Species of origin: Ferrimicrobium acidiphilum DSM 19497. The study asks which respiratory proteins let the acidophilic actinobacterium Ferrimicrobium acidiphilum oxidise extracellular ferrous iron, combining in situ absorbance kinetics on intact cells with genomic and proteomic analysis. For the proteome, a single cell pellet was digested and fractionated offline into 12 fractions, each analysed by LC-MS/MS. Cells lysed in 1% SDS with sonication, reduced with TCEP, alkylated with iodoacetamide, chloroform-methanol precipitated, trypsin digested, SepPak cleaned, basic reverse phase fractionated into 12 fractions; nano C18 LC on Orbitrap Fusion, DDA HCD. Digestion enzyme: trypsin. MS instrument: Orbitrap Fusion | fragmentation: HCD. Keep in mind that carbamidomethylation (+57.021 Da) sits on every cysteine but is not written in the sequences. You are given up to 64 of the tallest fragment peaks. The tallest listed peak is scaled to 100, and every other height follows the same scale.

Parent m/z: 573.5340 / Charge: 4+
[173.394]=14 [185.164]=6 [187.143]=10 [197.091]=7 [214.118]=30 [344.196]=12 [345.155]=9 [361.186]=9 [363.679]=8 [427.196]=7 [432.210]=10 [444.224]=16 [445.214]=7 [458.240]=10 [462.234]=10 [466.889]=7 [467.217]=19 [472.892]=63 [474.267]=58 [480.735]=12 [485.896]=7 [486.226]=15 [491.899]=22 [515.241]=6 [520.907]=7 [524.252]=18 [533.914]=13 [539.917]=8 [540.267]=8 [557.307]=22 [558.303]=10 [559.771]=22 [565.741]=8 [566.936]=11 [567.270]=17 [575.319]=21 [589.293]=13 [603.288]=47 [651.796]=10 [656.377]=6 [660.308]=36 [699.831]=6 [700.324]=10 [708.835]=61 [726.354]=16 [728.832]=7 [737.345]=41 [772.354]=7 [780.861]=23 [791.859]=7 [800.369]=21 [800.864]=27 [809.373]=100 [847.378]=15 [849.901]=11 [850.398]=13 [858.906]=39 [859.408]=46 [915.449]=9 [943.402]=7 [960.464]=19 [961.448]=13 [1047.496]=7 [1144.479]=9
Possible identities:
1) VNFTIVGSGPNSASPHHDPTTR, 0.99
Chemical formula: C98H151N31O33; Monoisotopic mass: 2290.1091 Da; Share of listed intensity explained: 79%; Cleavages seen: 17 of 21; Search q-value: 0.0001; From protein: Putative peptidase (FEAC_01050, A0A0D8FXW7); Residues: 196-217; Measured neutral mass: 2290.107 Da; Order taken from the database: V1-N2, P19-R22
Peak assignments: 809.373 = y16++, 472.892 = y13+++, 708.835 = y13++, 474.267 = y4, 603.288 = y11++, 859.408 = y17++ M+1, 737.345 = y14++, 858.906 = y17++, 660.308 = y12++, 214.118 = b2, 800.864 = y16-NH3++, 780.861 = y15++, 559.771 = y10++, 557.307 = b5-H2O, 491.899 = y14+++, 800.369 = y16-H2O++, 575.319 = b5, 960.464 = y8, 524.252 = y9++, 726.354 = y6, 444.224 = b4-H2O, 850.398 = y17-NH3++, 589.293 = y5, 480.735 = y8++, 849.901 = y17-H2O++, 462.234 = b4, 700.324 = y13-NH3++, 651.796 = y12-NH3++, 432.210 = y7++, 361.186 = b3, 915.449 = y18++, 539.917 = y16+++, 363.679 = y6++, 772.354 = y15-NH3++, 728.832 = y14-NH3++, 1047.496 = y9, 520.907 = y15+++, 197.091 = b2-NH3, 656.377 = b6-H2O, 699.831 = y13-H2O++